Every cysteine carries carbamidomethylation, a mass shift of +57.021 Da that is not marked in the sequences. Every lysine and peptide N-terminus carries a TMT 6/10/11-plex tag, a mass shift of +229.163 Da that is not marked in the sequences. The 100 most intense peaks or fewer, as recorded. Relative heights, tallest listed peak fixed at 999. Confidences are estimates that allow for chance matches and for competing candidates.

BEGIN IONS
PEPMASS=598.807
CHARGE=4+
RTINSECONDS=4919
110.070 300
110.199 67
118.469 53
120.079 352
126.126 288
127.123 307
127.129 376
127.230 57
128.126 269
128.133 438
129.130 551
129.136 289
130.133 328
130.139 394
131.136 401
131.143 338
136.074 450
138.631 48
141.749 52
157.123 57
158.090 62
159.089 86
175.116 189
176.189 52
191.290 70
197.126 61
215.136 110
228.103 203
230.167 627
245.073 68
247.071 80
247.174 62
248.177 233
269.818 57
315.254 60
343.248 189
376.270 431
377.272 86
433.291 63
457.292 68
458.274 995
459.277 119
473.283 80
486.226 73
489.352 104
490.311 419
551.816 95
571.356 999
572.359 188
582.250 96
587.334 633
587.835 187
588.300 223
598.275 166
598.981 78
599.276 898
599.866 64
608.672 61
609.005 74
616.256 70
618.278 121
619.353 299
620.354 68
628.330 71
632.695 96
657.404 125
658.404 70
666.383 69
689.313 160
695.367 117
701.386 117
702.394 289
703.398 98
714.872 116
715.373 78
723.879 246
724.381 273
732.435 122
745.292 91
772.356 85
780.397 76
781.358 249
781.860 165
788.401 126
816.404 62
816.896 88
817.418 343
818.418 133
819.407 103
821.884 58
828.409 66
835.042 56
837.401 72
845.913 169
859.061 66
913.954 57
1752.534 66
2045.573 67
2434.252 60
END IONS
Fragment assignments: 376.270 y1 +K; 490.311 y2 +N; 619.353 y3 +E; 732.435 y4 +L; 551.816 y7 2+ +RDV; 587.334 y8 2+ +A; 695.367 y10 2+ +TD; 723.879 y11 2+ +G; 788.401 y12 2+ +E; 845.913 y13 2+ +D; 343.248 b1 +L; 458.274 b2 +D; 571.356 b3 +L; 702.394 b4 +M; 817.418 b5 +D; 781.358 b12 2+; 473.283 y2-NH3; 714.872 y11-H2O 2+; 837.401 y13-NH3 2+; 772.356 b12-H2O 2+; 821.884 b13-H2O 2+; 315.254 a1; 245.073 int. DE; 247.071 int. MD; 230.167 whole tag; 126.126 reporter; 127.123 reporter; 127.129 reporter; 128.126 reporter; 128.133 reporter; 129.130 reporter; 129.136 reporter; 130.133 reporter; 130.139 reporter; 131.136 reporter; 131.143 reporter; 377.272 y1 iso1; 459.277 b2 iso1; 572.359 b3 iso1; 587.835 y8 2+ iso1; 620.354 y3 iso1; 703.398 b4 iso1; 715.373 y11-H2O 2+ iso1; 724.381 y11 2+ iso1; 781.860 b12 2+ iso1; 818.418 b5 iso1
Candidate peptides: {"LDLMDEGTDARDVLENK": "99%"}
Chemical formula: C95[13C]8H172N24[15N]2O36S
Calculated monoisotopic mass: 2391.2357 Da
Matched intensity: 66%
Bond coverage: 14 of 16
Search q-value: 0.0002
Order not shown by the fragments: T8-D9, R11-D12

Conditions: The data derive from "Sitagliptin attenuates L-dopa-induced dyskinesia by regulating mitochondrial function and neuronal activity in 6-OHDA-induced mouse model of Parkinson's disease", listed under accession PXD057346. Organism of origin: Mus musculus. The sample was digested using trypsin. Which instrument and fragmentation? Orbitrap Exploris 240 and HCD.